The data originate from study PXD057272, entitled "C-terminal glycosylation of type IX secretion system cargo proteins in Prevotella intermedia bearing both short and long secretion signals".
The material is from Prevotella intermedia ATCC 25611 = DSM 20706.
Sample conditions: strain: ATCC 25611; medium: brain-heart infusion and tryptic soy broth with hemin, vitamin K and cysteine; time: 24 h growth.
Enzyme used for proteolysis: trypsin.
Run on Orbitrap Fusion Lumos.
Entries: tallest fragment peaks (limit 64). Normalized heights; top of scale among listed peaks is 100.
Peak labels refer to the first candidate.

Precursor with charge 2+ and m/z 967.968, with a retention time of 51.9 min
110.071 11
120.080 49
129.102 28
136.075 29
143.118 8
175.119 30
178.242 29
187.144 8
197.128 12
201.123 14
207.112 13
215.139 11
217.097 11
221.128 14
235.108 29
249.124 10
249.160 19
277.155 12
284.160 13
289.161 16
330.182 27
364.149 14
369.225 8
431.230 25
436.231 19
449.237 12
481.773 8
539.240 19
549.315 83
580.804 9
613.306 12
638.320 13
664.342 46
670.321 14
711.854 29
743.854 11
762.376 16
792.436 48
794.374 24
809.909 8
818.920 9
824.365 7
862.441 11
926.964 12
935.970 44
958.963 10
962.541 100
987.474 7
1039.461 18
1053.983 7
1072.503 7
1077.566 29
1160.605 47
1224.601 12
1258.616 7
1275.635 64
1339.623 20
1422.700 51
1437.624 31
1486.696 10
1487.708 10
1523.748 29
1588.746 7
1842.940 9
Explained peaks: y8 at 962.541, y4 at 549.315, y11-CH4SO at 1275.635, y12-CH4SO at 1422.700, Imm-F at 120.080, y6 at 792.436, y10-CH4SO at 1160.605, y5 at 664.342, precursor-CH4SO++ at 935.970, y1 at 175.119, y12-CH4SO++ at 711.854, b2 at 235.108, y9 at 1077.566, y13-CH4SO at 1523.748, b3-H2O at 330.182, b4-H2O at 431.230, y13++ at 794.374, y11 at 1339.623, y3 at 436.231, y13-CH4SO++ at 762.376, y2 at 289.161, int(TF-CO) at 221.128, y11++ at 670.321, int(TFD) at 364.149, int(SL) at 201.123, a2 at 207.112, y11-CH4SO++ at 638.320, y10 at 1224.601, int(LT-H2O) at 197.128, b4 at 449.237, y12++ at 743.854, b2-H2O at 217.097, int(LT) at 215.139, y12 iso1 at 1487.708, y12 at 1486.696, precursor-H2O++ at 958.963, int(TF) at 249.124, int(LT-CO) at 187.144, y8++ at 481.773
Best hit: FSLTFDM(ox)DGLKDLFNR (0.99)
PTMs: oxidation on M7 | Chemical formula: C87H131N21O27S | Calculated monoisotopic mass: 1933.9244 Da | Explained intensity: 75% | Bond coverage: 13 of 15 | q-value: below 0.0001 | Precursor neutral mass: 1933.921 Da